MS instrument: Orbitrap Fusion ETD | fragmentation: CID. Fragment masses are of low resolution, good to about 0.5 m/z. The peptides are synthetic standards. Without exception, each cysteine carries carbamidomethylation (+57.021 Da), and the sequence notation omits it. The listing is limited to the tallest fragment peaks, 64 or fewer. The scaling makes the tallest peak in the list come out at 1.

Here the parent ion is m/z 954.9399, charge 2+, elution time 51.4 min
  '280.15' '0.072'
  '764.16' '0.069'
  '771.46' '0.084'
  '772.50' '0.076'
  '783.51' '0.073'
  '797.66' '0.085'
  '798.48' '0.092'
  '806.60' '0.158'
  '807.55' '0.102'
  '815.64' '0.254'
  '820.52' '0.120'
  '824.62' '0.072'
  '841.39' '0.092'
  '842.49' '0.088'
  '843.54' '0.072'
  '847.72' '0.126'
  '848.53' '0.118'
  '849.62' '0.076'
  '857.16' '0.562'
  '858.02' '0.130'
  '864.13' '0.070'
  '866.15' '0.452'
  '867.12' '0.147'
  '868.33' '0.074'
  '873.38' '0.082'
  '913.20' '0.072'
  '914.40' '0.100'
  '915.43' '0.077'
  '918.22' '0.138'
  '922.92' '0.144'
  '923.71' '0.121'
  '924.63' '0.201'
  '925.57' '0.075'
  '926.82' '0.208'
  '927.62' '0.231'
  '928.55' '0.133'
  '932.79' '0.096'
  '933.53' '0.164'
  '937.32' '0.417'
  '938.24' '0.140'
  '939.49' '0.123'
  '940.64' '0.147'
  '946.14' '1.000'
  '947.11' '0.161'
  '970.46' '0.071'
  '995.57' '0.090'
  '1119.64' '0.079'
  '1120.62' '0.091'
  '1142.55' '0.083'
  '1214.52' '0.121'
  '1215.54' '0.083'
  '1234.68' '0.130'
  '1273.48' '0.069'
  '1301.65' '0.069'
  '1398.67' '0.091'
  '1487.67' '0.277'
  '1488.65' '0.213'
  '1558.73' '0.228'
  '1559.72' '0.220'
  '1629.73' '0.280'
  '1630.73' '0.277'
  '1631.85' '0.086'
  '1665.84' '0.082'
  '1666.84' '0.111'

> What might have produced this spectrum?
DLNTFLHEPFSSVAATC
How sure: highly likely, 90%
Competing matches: nothing close

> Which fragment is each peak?
280.15 (y_2), 939.49 (y_9), 841.39 (b_7), 970.46 (b_8), 1214.52 (b_10), 1301.65 (b_11), 1487.67 (b_13), 1558.73 (b_14), 1629.73 (b_15), 815.64 (b_15++), 866.15 (b_16++), 857.16 (b_16-H2O++), 1273.48 (a_11), 946.14 (precursor-H2O++), 1215.54 (b_10 13C), 1488.65 (b_13 13C), 1559.72 (b_14 13C), 1630.73 (b_15 13C)

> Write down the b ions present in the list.
b7, b8, b10, b11, b13, b14, b15 and b16.

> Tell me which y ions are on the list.
y2 and y9.